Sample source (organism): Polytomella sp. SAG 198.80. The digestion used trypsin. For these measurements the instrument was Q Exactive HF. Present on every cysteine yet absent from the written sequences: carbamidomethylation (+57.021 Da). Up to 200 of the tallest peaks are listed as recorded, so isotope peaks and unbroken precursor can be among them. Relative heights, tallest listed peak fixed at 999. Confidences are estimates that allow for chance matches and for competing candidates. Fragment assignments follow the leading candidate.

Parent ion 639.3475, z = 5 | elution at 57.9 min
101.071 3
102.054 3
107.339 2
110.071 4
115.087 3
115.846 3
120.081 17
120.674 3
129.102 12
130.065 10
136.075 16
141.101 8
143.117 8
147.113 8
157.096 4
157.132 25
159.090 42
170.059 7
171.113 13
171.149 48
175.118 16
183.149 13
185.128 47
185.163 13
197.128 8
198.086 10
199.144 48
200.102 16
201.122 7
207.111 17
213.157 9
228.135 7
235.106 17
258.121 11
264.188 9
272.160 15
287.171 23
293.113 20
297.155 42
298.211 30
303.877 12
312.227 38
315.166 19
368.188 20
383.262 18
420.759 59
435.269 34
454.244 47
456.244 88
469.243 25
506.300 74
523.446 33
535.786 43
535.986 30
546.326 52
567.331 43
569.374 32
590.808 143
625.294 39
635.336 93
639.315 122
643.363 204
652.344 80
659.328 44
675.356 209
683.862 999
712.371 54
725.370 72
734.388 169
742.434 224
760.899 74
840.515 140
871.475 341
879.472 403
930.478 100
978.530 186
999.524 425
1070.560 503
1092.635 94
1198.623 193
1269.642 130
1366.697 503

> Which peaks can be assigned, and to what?
175.118 y1 +R, 435.269 y3 +FL, 506.300 y4 +A, 643.363 y5 +H, 742.434 y6 +V, 999.524 y8 +QE, 1070.560 y9 +A, 535.786 y9^2+, 1198.623 y10 +Q, 1269.642 y11 +A, 635.336 y11^2+, 1366.697 y12 +P, 683.862 y12^2+, 456.244 y12^3+, 734.388 y13^2+ +T, 199.144 b2 +VV, 312.227 b3 +I, 383.262 b4 +A, 546.326 b5 +Y, 871.475 b8 +EPV, 590.808 y10-18^2+, 675.356 y12-17^2+, 725.370 y13-18^2+, 760.899 y14-18^2+, 171.149 a2, 129.102 internal GV-28, 143.117 internal IG-28, 157.096 internal GV, 157.132 internal IA-28, 171.113 internal IG, 185.128 internal IA, 185.163 internal VI-28, 197.128 internal PV, 200.102 internal AQ, 207.111 internal AY-28, 213.157 internal VI, 235.106 internal AY, 258.121 internal WA, 272.160 internal IGT, 293.113 internal YE, 297.155 internal PAQ, 315.166 internal GTGV, 368.188 internal PAQA, 454.244 internal PVWA, 625.294 internal PAQAQE, 101.071 Imm-Q, 102.054 Imm-E, 110.071 Imm-H, 120.081 Imm-F, 136.075 Imm-Y, 159.090 Imm-W

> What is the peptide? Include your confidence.
VVIAYEPVWAIGTGVVATPAQAQEVHAFLR, probability 99%

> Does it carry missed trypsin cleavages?
Missed sites: 0.

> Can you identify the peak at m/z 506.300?
The ion y4 gives the peak at m/z 506.300; it corresponds to the last 4 residues (AFLR), charge 1+.

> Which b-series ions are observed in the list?
b2, b3, b4, b5 and b8.